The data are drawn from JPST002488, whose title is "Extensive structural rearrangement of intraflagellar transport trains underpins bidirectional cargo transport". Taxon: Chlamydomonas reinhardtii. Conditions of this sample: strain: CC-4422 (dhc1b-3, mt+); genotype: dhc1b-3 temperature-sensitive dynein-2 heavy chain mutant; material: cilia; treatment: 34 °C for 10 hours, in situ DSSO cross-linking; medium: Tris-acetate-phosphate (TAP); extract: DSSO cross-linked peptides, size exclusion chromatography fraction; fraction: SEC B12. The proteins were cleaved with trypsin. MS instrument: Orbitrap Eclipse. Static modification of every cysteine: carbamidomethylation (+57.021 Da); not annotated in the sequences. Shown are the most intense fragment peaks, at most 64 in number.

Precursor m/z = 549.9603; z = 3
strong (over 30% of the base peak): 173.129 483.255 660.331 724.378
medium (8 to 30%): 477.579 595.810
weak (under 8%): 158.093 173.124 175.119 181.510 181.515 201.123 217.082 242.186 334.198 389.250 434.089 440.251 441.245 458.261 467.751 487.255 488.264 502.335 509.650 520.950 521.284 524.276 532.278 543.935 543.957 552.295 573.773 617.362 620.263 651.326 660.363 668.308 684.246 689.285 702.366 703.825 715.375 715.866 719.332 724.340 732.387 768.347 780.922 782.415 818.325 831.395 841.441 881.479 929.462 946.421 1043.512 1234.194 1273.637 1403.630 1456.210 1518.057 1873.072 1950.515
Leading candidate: SIKESQSRDDITLR
ID confidence: 0.99
Not ruled out: -
Mods: none
Chemical formula: C67H118N22O26
Precursor mass error: +0.2 ppm
Neutral mass: 1646.859 Da
Peaks accounted for: {"y1": 175.119, "y3": 389.250, "y4": 502.335, "y5": 617.362, "y6": 732.387, "y8^2+": 488.264, "y9^2+": 552.295, "y10^2+": 595.810, "y11^2+": 660.331, "y12^2+": 724.378, "y12^3+": 483.255, "y13^2+": 780.922, "y13^3+": 520.950, "b2": 201.123, "b4": 458.261, "b10^2+": 573.773, "y1-NH3": 158.093, "y11-H2O^2+": 651.326, "y12-NH3^2+": 715.866, "b4-H2O": 440.251, "a2": 173.129, "p-H2O^3+": 543.957, "internal ES": 217.082, "internal IK": 242.186, "y13^3+ 13C": 521.284}